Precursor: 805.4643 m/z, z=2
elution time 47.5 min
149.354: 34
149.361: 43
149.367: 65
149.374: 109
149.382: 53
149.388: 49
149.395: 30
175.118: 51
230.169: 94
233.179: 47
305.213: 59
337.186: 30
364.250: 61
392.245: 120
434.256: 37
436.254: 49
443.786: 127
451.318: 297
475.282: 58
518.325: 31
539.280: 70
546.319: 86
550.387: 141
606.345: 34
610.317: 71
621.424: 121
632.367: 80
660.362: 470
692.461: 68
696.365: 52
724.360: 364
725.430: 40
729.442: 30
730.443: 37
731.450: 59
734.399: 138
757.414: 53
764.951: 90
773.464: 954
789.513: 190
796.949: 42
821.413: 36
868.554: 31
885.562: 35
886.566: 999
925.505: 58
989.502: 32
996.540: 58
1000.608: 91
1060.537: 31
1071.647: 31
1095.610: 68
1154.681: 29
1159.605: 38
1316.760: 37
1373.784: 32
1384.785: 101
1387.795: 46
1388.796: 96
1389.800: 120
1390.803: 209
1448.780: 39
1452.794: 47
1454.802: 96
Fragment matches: y1 (451.318) | y2 (550.387) | y3 (621.424) | y4 (692.461) | y5 (789.513) | y6 (886.566) | y6^2 (443.786) | y7 (1000.608) | y8 (1071.647) | b1 (392.245) | b2 (539.280) | b3 (610.317) | b4 (724.360) | b5 (821.413) | b7 (989.502) | b8 (1060.537) | b9 (1159.605) | y9-CH4SO (1154.681) | b2-CH4SO (475.282) | b3-CH4SO (546.319) | b4-CH4SO (660.362) | b5-CH4SO (757.414) | b7-CH4SO (925.505) | b8-CH4SO (996.540) | b9-CH4SO (1095.610) | a1 (364.250) | a4 (696.365) | p-CH4SO^2 (773.464) | p-NH3^2 (796.949) | PPAA internal (337.186) | PPAAV internal (436.254) | tag ion (305.213)
Putative peptide: (tmtpro)-SM(ox)ANPPAAVK(tmtpro)
Match confidence: 99%
Other possibilities: none found
Mods: a TMTpro tag on the N-terminus, oxidation on M2 and a TMTpro tag on K10; Chemical formula: C58[13C]14H122N14[15N]4O20S; Calculated mass: 1608.9155 Da; Error: -0.9 ppm; Share of listed intensity explained: 71%; Measured neutral mass: 1608.914 Da

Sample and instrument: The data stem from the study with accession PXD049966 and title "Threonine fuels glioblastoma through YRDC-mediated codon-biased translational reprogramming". Sample: Homo sapiens. Experimental condition: strain: GSC456; material: glioblastoma stem cells; health: glioblastoma; fraction: 04. Proteolysis was carried out with trypsin. Fragmentation was carried out by HCD, with Orbitrap Fusion Lumos as the instrument.